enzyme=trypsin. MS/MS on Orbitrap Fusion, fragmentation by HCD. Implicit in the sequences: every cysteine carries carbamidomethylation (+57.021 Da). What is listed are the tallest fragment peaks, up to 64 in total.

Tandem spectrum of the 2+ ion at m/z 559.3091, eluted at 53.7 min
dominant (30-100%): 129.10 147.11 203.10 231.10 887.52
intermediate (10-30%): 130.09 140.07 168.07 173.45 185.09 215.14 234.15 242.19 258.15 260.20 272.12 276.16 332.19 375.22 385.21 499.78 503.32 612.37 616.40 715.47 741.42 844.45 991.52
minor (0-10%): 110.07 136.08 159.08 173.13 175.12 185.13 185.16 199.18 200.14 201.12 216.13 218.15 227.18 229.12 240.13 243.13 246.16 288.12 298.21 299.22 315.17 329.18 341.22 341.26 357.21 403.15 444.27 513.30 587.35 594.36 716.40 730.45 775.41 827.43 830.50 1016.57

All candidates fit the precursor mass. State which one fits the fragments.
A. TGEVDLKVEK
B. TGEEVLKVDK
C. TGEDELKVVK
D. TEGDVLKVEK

D: TEGDVLKVEK. The matched b and y ions number 9 for A, 5 for B, 7 for C and 13 for D.

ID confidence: 99%
Fragment matches:
  129.10 y1-H2O
  130.09 y1-NH3
  147.11 y1
  201.12 int VE-CO
  203.10 a2
  229.12 int VE
  231.10 b2
  242.19 int LK
  258.15 y2-H2O
  272.12 int GDV
  276.16 y2
  288.12 b3
  341.26 int VLK
  357.21 y3-H2O
  375.22 y3
  385.21 int GDVL
  403.15 b4
  444.27 y8²⁺
  499.78 y9-H2O²⁺
  503.32 y4
  616.40 y5
  715.47 y6
  830.50 y7
  887.52 y8
  1016.57 y9